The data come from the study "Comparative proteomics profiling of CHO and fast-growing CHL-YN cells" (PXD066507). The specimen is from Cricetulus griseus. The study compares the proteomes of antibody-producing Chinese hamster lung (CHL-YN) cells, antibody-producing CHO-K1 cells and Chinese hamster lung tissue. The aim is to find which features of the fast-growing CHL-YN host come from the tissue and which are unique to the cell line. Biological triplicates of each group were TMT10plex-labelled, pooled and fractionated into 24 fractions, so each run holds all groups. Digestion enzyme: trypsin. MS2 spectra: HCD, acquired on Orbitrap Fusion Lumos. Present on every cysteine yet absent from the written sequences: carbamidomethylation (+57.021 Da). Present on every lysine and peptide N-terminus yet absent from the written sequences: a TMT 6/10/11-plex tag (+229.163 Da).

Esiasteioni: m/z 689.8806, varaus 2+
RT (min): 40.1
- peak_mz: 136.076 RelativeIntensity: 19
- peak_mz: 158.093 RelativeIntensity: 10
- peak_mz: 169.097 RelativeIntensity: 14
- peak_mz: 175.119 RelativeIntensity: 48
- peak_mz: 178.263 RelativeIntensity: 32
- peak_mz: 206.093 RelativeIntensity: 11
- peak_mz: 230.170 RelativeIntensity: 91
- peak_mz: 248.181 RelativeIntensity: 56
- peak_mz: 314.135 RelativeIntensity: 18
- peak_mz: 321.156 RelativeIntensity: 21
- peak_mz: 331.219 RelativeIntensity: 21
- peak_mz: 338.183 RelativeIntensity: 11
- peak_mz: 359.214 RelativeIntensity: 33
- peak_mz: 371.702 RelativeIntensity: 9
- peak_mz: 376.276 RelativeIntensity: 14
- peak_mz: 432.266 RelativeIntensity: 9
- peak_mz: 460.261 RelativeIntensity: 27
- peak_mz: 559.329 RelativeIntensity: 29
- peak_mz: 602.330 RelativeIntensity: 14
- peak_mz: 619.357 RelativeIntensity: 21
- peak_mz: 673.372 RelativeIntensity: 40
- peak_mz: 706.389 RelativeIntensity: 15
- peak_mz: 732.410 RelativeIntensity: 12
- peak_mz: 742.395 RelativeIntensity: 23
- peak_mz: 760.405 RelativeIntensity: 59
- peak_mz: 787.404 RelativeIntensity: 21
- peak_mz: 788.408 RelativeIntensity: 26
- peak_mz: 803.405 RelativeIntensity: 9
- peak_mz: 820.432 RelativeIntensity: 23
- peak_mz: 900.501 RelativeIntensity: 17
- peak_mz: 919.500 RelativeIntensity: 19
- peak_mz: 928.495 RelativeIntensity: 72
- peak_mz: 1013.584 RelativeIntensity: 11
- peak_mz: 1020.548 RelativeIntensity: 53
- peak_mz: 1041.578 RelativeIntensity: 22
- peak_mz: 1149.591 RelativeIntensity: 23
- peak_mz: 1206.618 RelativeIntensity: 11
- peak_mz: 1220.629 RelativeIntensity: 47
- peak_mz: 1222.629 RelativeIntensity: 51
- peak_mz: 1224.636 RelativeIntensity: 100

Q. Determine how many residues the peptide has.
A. It contains 10 residues.

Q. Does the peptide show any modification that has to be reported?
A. No reportable modification.

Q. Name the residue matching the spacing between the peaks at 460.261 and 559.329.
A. Between the peaks lies a gap of 99.068, matching valine (V), for which the residue mass is 99.068.

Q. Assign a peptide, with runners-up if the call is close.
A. ETVNSPAIYR
How sure: firm
Runners-up: none found

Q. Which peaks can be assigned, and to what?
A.
m/z 230.170: whole tag
m/z 928.495: b7
m/z 760.405: b5
m/z 1020.548: y9
m/z 175.119: y1
m/z 673.372: b4
m/z 359.214: b1
m/z 559.329: b3
m/z 460.261: b2
m/z 820.432: y7
m/z 742.395: b5-H2O
m/z 1041.578: b8
m/z 619.357: y5
m/z 321.156: y2-NH3
m/z 331.219: a1
m/z 136.076: Y immonium
m/z 919.500: y8
m/z 900.501: a7
m/z 706.389: y6
m/z 602.330: y5-NH3
m/z 169.097: internal-PA
m/z 732.410: a5
m/z 338.183: y2
m/z 1013.584: a8
m/z 158.093: y1-NH3
m/z 803.405: y7-NH3
m/z 432.266: a2

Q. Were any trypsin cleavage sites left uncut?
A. There are none.

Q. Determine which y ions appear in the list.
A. y1, y2, y5, y6, y7, y8 and y9.